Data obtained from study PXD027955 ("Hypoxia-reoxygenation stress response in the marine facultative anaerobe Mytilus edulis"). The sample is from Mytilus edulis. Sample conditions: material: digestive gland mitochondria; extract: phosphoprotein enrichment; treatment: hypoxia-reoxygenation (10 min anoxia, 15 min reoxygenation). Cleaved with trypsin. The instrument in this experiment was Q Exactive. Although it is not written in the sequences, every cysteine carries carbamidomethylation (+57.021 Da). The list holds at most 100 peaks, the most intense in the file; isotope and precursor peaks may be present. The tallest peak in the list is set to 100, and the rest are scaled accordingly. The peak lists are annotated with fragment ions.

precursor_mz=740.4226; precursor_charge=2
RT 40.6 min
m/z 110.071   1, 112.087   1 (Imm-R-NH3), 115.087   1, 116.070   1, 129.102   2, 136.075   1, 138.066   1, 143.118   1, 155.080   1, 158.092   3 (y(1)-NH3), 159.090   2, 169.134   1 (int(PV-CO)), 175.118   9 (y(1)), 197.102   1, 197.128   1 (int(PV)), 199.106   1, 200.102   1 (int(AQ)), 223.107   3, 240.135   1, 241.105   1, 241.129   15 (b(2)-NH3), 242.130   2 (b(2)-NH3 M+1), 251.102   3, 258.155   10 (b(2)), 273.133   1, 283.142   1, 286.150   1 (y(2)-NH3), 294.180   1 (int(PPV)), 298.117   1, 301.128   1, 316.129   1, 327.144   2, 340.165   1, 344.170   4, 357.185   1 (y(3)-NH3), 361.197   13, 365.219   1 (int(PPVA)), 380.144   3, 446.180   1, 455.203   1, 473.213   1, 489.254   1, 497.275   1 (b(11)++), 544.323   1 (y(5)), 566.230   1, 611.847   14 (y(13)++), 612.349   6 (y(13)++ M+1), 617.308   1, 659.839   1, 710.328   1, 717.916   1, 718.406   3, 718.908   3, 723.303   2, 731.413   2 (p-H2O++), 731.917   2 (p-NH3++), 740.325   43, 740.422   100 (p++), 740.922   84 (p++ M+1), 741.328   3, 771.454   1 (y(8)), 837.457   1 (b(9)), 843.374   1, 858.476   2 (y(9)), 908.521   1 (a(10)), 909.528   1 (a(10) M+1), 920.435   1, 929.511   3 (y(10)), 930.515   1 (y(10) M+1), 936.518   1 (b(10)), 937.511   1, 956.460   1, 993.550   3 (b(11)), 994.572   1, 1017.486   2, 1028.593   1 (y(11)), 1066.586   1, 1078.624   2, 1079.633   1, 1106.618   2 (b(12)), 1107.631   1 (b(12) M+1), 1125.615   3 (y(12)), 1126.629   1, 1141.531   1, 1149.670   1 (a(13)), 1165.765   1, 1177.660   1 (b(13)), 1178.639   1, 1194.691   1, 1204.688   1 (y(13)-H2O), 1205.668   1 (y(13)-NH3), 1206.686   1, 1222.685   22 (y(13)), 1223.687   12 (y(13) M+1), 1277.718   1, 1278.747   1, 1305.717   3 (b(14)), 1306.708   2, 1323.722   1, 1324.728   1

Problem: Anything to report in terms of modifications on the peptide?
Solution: None to report.

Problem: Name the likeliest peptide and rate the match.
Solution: TRPPVASGAVGLAQR
Confidence: near certain, 99%
Alternative assignments: -

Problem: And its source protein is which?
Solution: Medium-chain specific acyl-CoA dehydrogenase, mitochondrial (MEDL_58753, A0A8S3UN61), residues 288 to 302.